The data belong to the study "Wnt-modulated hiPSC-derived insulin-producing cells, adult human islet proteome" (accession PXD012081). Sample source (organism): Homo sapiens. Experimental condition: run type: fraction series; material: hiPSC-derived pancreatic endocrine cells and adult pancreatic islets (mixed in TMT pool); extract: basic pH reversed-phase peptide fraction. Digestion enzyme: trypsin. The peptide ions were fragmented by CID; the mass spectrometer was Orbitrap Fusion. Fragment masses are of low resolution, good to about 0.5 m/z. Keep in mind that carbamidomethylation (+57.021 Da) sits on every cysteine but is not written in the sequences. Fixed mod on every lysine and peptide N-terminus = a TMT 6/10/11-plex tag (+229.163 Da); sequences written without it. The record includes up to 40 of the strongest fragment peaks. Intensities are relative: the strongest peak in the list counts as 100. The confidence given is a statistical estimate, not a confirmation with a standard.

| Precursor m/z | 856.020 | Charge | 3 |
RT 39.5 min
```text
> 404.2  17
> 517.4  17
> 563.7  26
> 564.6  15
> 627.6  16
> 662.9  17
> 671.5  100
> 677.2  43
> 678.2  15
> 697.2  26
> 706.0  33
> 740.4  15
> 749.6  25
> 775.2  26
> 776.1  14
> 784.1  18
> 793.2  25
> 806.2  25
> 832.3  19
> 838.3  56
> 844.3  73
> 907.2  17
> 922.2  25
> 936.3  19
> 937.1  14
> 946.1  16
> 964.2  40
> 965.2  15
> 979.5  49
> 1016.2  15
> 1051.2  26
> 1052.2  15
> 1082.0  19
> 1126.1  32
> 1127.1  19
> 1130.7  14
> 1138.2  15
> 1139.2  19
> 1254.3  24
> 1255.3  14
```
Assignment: CECNEGFQSSSSGTECLDNR (prob. 0.99)
Formula: C96[13C]4H157N30[15N]O42S3
Explained intensity: 50%
Bonds covered: 13 of 19
Organism: Homo sapiens
Observed mass: 2565.038 Da
Order taken from the database: C1-N4, C16-L17, N19-R20
Labelled peaks: 404.2 y_3, 677.2 y_5, 806.2 y_6, 907.2 y_7, 964.2 y_8, 1051.2 y_9, 1138.2 y_10, 793.2 b_4, 922.2 b_5, 979.5 b_6, 1126.1 b_7, 1254.3 b_8, 1082.0 b_17 2+, 1139.2 b_18 2+, 775.2 b_4-H2O, 706.0 b_10-H2O 2+, 678.2 y_5 isotope, 965.2 y_8 isotope, 1052.2 y_9 isotope, 1127.1 b_7 isotope, 1255.3 b_8 isotope